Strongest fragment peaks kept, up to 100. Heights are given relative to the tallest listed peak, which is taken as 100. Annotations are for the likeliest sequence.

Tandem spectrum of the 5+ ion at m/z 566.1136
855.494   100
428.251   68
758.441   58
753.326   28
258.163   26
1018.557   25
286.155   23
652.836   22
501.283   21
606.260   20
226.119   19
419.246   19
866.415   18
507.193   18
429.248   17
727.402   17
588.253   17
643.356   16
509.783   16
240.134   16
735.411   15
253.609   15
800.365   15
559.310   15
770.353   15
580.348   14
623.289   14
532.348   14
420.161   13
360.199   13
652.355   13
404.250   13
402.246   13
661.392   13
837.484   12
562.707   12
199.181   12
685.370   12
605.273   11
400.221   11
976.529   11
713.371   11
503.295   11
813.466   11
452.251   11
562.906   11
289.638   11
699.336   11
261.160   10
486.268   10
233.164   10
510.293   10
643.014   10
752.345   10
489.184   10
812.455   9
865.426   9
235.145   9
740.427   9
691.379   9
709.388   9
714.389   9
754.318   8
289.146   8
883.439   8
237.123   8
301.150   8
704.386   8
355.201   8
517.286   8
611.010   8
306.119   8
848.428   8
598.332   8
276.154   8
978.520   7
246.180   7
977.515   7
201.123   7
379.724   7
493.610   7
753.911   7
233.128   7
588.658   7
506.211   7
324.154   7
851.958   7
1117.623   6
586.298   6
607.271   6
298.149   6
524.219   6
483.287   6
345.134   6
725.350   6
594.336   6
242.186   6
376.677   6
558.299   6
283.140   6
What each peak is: y2 at 276.154; y3 at 404.250; y4 at 532.348; y5 at 661.392; y6 at 758.441; y6++ at 379.724; y7 at 855.494; y7++ at 428.251; y8 at 1018.557; y8++ at 509.783; y9 at 1117.623; y9++ at 559.310; y10++ at 652.355; y14++ at 851.958; y15+++ at 611.010; y18+++ at 735.411; b5 at 524.219; b6 at 623.289; b7 at 770.353; b8 at 883.439; y4-NH3++ at 258.163; y6-H2O at 740.427; y7-H2O at 837.484; y7-H2O++ at 419.246; y10-H2O++ at 643.356; b3-NH3 at 306.119; b4-NH3 at 420.161; b5-H2O at 506.211; b5-NH3 at 507.193; b5-H2O++ at 253.609; b6-H2O at 605.273; b6-NH3 at 606.260; b7-H2O at 752.345; b7-NH3 at 753.326; b7-H2O++ at 376.677; b8-H2O at 865.426; b8-NH3 at 866.415; b9-H2O at 978.520; b14-NH3++ at 753.911; b17-H2O++ at 977.515; precursor-NH3^5 at 562.707; internal FL-CO at 233.164; internal IK at 242.186; internal FL at 261.160; internal NSV-H2O at 283.140; internal VW at 286.155; internal NSV at 301.150; internal PPE at 324.154; internal PEK at 355.201; internal GDKV at 400.221; internal KGDK at 429.248; internal PPEK at 452.251; internal PPEKK at 580.348; internal PPEKKE at 709.388; precursor-NH3^5 13C at 562.906
Candidate: QGHNSVFLIKGDKVWVYPPEKKEK (confidence 99%)
Elemental formula: C132H204N34O35
Monoisotopic mass: 2825.5228 Da
Matched intensity: 65%
Source protein: Hemopexin (HPX, P02790)
Precursor neutral mass: 2825.532 Da
Stretches of unproven order: Q1-S5, G11-V14, E23-K24

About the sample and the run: The sample analysed here came from Homo sapiens. Digested with trypsin. Acquired with HCD fragmentation.